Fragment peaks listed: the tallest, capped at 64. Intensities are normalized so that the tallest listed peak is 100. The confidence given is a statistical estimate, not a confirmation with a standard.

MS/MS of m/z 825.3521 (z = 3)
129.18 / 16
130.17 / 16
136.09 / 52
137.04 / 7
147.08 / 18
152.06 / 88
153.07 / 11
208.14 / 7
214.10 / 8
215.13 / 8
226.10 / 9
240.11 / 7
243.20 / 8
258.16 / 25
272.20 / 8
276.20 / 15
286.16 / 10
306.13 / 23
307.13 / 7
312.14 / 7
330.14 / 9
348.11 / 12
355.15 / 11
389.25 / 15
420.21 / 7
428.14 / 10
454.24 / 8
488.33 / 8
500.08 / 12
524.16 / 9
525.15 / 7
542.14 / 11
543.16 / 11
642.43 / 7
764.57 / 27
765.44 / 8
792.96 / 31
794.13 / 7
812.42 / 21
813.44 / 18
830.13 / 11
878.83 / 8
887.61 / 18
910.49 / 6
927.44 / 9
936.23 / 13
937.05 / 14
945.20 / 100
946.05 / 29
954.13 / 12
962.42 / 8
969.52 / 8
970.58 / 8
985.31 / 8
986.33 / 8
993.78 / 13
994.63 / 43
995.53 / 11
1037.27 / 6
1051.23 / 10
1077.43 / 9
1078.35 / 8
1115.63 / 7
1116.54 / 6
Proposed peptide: RES[+79.9663]VVSGDDRAEEDMDDVLEK [leaning]; or RESVVS[+79.9663]GDDRAEEDMDDVLEK [doubtful]
Taxon: Mus musculus | Neutral mass: 2473.034 Da
Peak assignments, taking the likeliest candidate: y_1 at 147.08, y_2 at 276.20, y_3 at 389.25, y_4 at 488.33, b_2 at 286.16, b_8 at 910.49, b_15^2 at 878.83, b_16^2 at 936.23, b_17^2 at 993.78, y_1-NH3 at 130.17, b_3-H3PO4 at 355.15, b_4-H3PO4 at 454.24, b_8-H3PO4 at 812.42, b_12-H3PO4^2 at 642.43, b_14-H3PO4^2 at 764.57, b_15-H3PO4^2 at 830.13, b_16-H3PO4^2 at 887.61, b_17-H3PO4^2 at 945.20, b_19-H3PO4^2 at 1051.23, b_20-H3PO4^2 at 1115.63, a_1 or y_1-H2O at 129.18, a_2 or y_2-H2O at 258.16, b_9-H3PO4 or b_16-H2O^2 at 927.44, prec-H3PO4^3 at 792.96

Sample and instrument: The material is from Mus musculus. Instrument used: Orbitrap Fusion Lumos. Fragment masses are of low resolution, good to about 0.5 m/z.